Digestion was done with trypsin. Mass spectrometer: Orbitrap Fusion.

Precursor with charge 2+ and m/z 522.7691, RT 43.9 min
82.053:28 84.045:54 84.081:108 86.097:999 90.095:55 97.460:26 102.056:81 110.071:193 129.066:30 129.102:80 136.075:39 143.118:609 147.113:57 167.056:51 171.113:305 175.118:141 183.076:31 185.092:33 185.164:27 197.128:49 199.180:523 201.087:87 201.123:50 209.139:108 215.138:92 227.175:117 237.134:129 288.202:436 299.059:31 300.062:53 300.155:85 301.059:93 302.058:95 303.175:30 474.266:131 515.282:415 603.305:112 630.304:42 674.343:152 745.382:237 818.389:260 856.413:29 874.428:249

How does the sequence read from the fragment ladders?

Converting the precursor at m/z 522.7691 (2+) to neutral mass gives 1043.524 Da.

y ions: C-terminus first, starting mass water plus a proton (19.018):
y1 175.118: +156.100 = R
y2 288.202: +113.084 = L/I
y ion 474.266: +186.064 = a gap (could be W, or A + D, or E + G, in either order)
y ion 603.305: +129.039 = E
y ion 674.343: +71.038 = A
y ion 745.382: +71.039 = A
y ion 874.428: +129.046 = E
Beyond the last y ion, up to the whole peptide (MH+): 170.10 = a gap (could be A + V, or G + L/I, in either order)

b series, N-terminal end first, starting from the mass of a proton (1.007):
b2 171.113: +170.106 = a gap (could be A + V, or G + L/I, in either order)
b3 300.155: +129.042 = E

Partial sequence: <gap 170.106>EAAE<gap 186.064>LR. L = Leu or Ile.

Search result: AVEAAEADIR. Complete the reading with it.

170.106 Da is AV, whose residues add up to 170.106.
186.064 Da is AD, whose residues add up to 186.064.
Whole peptide: calculated 1043.525 Da, measured 1043.524.

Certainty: high
Assigned peaks: {"imm. E-H2O": 84.05, "imm. L/I": 86.10, "imm. E": 102.06, "a2": 143.12, "b2": 171.11, "y1": 175.12, "EA-H2O internal": 183.08, "EA internal": 201.09, "y2": 288.20, "b3": 300.16, "y4": 474.27, "y5": 603.31, "y6": 674.34, "y7": 745.38, "y8-H2O": 856.41, "y8": 874.43}